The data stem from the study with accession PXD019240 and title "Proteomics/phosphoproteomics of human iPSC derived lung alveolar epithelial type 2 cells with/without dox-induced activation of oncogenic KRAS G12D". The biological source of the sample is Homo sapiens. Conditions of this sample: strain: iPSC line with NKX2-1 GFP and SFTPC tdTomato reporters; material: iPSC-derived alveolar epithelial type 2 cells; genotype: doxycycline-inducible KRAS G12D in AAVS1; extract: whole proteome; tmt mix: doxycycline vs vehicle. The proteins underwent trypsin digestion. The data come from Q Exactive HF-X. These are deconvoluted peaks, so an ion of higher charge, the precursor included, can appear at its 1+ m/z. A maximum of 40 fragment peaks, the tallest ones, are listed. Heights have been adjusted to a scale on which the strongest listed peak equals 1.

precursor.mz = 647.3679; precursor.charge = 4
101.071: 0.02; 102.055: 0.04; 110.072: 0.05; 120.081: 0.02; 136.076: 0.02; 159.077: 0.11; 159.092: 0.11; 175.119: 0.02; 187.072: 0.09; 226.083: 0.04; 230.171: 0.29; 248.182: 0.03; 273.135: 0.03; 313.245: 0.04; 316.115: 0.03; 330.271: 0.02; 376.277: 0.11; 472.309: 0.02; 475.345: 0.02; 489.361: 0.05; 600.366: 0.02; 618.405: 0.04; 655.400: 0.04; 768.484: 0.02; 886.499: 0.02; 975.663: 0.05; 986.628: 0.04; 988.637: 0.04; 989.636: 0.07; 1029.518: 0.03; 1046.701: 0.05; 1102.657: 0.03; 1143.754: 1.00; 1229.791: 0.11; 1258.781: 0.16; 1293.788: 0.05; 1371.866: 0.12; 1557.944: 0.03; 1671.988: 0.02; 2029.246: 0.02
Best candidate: DAENQK[TMT6plex]NWLDPAK[TMT6plex]EIK[TMT6plex]
Est. probability: 99%
Modified residues: a TMT 6/10/11-plex tag on K6, a TMT 6/10/11-plex tag on K13 and a TMT 6/10/11-plex tag on K16
Calculated mass: 2585.4422 Da
Cleavages seen: 13 of 15
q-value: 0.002
Protein match: Band 4.1-like protein 3 (EPB41L3, Q9Y2J2)
Protein's organism: Homo sapiens
Precursor neutral mass: 2585.442 Da
Order not fixed by the main ion series: D1-A2, N4-Q5
Annotation:
m/z 101.071: Imm-Q
m/z 102.055: Imm-E
m/z 159.077: a2
m/z 159.092: Imm-W
m/z 187.072: b2
m/z 230.171: tag ion
m/z 316.115: b3
m/z 376.277: y1
m/z 472.309: K[TMT6plex]N internal
m/z 489.361: y2
m/z 600.366: NQK[TMT6plex] internal
m/z 618.405: y3
m/z 655.400: PAK[TMT6plex]E internal
m/z 768.484: PAK[TMT6plex]EI internal
m/z 975.663: y4
m/z 1029.518: b7
m/z 1046.701: y5
m/z 1143.754: y6
m/z 1258.781: y7
m/z 1371.866: y8
m/z 1557.944: y9
m/z 1671.988: y10
m/z 2029.246: y11